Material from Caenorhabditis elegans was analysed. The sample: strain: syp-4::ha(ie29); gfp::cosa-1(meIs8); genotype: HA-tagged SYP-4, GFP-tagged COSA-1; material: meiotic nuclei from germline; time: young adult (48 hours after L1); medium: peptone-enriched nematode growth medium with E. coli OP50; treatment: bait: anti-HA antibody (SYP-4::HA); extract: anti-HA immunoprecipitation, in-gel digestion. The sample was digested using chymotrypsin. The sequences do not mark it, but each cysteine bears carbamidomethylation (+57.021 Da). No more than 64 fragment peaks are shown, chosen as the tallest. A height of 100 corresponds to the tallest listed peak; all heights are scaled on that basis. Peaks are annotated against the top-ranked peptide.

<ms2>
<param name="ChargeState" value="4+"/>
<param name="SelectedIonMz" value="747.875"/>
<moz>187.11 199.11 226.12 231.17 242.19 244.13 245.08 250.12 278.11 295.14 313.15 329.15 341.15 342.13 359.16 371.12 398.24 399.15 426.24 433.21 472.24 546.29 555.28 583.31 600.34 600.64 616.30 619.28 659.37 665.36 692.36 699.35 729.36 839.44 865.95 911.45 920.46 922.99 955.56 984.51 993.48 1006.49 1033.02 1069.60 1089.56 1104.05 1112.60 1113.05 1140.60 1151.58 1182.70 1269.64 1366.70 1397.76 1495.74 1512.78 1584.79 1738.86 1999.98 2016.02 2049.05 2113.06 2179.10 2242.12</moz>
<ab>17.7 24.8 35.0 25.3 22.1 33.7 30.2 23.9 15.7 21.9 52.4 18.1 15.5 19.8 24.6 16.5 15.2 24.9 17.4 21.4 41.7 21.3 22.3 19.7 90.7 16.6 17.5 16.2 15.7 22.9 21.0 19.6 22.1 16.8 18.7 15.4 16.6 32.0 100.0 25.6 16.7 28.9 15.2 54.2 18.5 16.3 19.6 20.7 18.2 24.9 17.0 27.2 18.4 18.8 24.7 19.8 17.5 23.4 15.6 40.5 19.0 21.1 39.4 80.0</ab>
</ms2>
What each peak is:
- y2+ +VL, 231.17
- y16++, 865.95
- y19+ +GDL, 2016.02
- b2+ +KD, 244.13
- b3+ +D, 359.16
- b4+ +L, 472.24
- b5+ +K, 600.34
- b16+++, 600.64
- b18+ +EA, 1999.98
- b19+ +L, 2113.06
- b20+ +E, 2242.12
- b2-H2O+, 226.12
- b3-H2O+, 341.15
- b3-NH3+, 342.13
- b5-NH3+, 583.31
- b6-H2O+, 729.36
- b20-NH3++, 1113.05
- PEGD internal, 399.15
Sequence: KDDLKM(ox)PEGDLGNTIREALEKDEGSVL
Probability: 0.90
Share of listed intensity explained: 34%; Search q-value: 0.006; From protein: Eukaryotic translation initiation factor 5A-1 (iff-1, P34563); Neutral mass: 2987.471 Da; Order taken from the database: K1-D2, M6-E8, G9-L11, G12-R16, E17-A18, K21-S25, V26-L27